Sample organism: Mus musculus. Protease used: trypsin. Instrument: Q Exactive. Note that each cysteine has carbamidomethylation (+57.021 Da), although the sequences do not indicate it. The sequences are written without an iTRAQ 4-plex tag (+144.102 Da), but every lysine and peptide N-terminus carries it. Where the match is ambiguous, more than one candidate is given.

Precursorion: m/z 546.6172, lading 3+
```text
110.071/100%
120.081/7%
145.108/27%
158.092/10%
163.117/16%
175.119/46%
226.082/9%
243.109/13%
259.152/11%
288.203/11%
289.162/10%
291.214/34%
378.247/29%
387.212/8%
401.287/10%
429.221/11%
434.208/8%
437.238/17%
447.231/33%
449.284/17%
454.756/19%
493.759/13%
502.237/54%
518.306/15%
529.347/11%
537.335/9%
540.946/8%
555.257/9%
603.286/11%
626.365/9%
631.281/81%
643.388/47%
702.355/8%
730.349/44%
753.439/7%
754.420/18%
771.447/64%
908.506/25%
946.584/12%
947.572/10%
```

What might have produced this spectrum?
1) NQDEVHQNQILR | 0.90

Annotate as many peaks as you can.
imm. H (110.071), b4 (631.281), y6 (771.447), b3 (502.237), y5 (643.388), y1 (175.119), b5 (730.349), cleaved tag (145.108), y7 (908.506), y7^2+ (454.756), y6-NH3 (754.420), QN internal (243.109), y2 (288.203), y4 (529.347), a4 (603.286), b1 (259.152), y3 (401.287), y1-NH3 (158.092), b8^2+ (555.257), y5-NH3 (626.365), precursor-NH3^3+ (540.946), b6^2+ (434.208), b2 (387.212), a5 (702.355)

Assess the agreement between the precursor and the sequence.
The calculated m/z comes out at 546.6207, for an error of -6.4 ppm.

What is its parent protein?
Cilia- and flagella-associated protein 144 (Cfap144, Q5NC57), residues 10 to 21.

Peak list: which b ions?
b1, b2, b3, b4, b5, b6 and b8.

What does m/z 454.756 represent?
The ion y7^2+ gives the peak at m/z 454.756; it corresponds to the last 7 residues (HQNQILR), charge 2+.